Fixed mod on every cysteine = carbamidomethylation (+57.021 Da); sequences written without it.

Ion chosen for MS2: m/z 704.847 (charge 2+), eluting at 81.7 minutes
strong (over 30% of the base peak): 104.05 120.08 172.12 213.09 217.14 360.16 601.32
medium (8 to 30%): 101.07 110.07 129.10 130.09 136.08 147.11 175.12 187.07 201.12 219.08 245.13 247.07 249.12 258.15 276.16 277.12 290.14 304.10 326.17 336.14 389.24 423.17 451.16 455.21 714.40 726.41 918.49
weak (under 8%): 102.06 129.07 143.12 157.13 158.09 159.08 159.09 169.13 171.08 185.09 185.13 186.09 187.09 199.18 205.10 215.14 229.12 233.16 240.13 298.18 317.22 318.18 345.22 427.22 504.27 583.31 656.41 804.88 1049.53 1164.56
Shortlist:
* MLDMGFIPDIEK | confident, 99%
PTMs: none
Elemental formula: C63H101N13O19S2
Bond coverage: 9 of 11
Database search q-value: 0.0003
Identified fragments: {"imm. E": 102.06, "imm. M": 104.05, "imm. F": 120.08, "y1-H2O": 129.10, "y1-NH3": 130.09, "y1": 147.11, "internal PD-CO": 185.09, "internal LD-CO": 201.12, "internal GF": 205.10, "internal PD": 213.09, "a2": 217.14, "internal DM-CO": 219.08, "internal LD": 229.12, "b2": 245.13, "internal DM": 247.07, "y2-H2O": 258.15, "y2": 276.16, "internal DMG": 304.10, "internal GFI": 318.18, "internal IPD": 326.17, "internal MGF": 336.14, "b3": 360.16, "y3": 389.24, "internal DMGF": 451.16, "internal PDIE": 455.21, "y4": 504.27, "y5-H2O": 583.31, "y5": 601.32, "y6": 714.40, "y8": 918.49, "y9": 1049.53, "y10": 1164.56}

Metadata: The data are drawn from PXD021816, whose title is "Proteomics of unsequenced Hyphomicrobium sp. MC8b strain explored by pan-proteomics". The sample originates from Hyphomicrobium sp. MC8b. Sample conditions: strain: MC8b; material: cells; medium: mineral minimal medium; time: exponential phase; genome: PRJEB40967. The peptides result from digestion with trypsin. Instrument | Q Exactive HF.